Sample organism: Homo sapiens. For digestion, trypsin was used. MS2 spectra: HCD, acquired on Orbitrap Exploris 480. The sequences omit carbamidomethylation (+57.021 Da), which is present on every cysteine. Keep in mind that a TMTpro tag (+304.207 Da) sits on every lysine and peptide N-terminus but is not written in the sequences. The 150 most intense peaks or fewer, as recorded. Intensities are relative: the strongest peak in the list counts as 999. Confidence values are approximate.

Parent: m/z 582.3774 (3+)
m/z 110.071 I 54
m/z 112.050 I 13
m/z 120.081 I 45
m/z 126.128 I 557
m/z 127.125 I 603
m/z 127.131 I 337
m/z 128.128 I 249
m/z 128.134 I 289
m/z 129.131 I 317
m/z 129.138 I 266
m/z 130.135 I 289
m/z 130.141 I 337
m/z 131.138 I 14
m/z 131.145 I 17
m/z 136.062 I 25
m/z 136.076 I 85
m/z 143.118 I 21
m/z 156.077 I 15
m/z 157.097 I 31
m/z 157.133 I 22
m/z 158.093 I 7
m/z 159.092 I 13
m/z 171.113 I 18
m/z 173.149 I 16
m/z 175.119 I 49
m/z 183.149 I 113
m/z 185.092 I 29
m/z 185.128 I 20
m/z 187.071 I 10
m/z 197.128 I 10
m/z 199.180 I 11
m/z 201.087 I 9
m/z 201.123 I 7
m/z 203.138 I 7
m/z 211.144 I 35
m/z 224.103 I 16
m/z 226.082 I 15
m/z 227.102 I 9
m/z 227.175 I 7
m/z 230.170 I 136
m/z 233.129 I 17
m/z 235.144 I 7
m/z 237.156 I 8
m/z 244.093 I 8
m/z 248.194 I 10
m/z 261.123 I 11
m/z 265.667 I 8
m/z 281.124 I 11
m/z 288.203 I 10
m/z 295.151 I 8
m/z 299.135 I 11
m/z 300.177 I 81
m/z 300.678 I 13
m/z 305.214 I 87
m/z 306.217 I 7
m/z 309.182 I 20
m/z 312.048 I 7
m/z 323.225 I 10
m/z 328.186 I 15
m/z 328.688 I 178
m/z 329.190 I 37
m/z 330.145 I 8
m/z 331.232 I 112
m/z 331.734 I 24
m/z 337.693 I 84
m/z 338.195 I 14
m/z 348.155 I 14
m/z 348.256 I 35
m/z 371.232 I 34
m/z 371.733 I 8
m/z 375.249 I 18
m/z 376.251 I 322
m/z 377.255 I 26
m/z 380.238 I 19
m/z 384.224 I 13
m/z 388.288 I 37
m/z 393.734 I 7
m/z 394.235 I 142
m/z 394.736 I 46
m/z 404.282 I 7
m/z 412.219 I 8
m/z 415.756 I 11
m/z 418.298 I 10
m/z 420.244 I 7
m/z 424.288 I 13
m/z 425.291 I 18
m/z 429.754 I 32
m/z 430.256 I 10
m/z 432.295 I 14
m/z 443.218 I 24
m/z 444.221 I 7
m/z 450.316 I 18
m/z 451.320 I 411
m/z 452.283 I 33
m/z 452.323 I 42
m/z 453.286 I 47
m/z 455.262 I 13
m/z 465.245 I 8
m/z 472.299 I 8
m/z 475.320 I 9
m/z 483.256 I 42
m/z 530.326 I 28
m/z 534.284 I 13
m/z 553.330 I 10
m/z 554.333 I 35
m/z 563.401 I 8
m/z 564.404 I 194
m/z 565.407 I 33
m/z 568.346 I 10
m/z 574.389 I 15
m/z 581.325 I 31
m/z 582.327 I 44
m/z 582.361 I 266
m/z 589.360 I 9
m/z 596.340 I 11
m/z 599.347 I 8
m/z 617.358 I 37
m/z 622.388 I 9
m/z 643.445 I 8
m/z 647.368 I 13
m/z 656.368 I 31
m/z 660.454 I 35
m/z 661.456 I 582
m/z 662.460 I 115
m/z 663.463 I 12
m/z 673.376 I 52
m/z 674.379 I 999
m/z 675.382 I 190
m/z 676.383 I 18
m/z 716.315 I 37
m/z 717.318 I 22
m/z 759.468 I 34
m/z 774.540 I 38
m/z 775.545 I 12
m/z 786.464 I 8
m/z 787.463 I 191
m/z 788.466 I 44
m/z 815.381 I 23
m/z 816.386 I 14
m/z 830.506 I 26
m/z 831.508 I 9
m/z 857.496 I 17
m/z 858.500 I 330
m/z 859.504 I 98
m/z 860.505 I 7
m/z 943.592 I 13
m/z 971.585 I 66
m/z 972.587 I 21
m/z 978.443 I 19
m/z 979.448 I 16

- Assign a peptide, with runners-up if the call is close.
  APGSGLALLPLK
Reliability: very strong, 99%

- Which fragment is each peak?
  126.128  reporter ion
127.125  reporter ion
127.131  reporter ion
128.128  reporter ion
128.134  reporter ion
129.131  reporter ion
129.138  reporter ion
130.135  reporter ion
130.141  reporter ion
131.138  reporter ion
131.145  reporter ion
143.118  internal GL-CO
157.133  internal LA-CO
171.113  internal GL
183.149  internal LP-CO
185.128  internal LA
199.180  internal LL-CO
211.144  internal LP
227.175  internal LL
299.135  internal PGSG
305.214  intact tag
306.217  intact tag isotope
331.232  y3(2+)
331.734  y3(2+) isotope
348.256  a1
376.251  b1
377.255  b1 isotope
412.219  internal PGSGL
451.320  y1
452.323  y1 isotope
483.256  internal PGSGLA
530.326  b3
564.404  y2
565.407  y2 isotope
589.360  a4
599.347  b4-H2O
617.358  b4
643.445  y3-H2O
656.368  b5-H2O
661.456  y3
662.460  y3 isotope
663.463  y3 2nd isotope
674.379  b5
675.382  b5 isotope
676.383  b5 2nd isotope
759.468  a6
774.540  y4
775.545  y4 isotope
787.463  b6
788.466  b6 isotope
830.506  a7
831.508  a7 isotope
858.500  b7
859.504  b7 isotope
860.505  b7 2nd isotope
943.592  a8
971.585  b8
972.587  b8 isotope

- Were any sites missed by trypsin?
  Missed sites: 0.

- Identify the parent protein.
  Epiplakin (EPPK1, P58107), residues 221 to 232.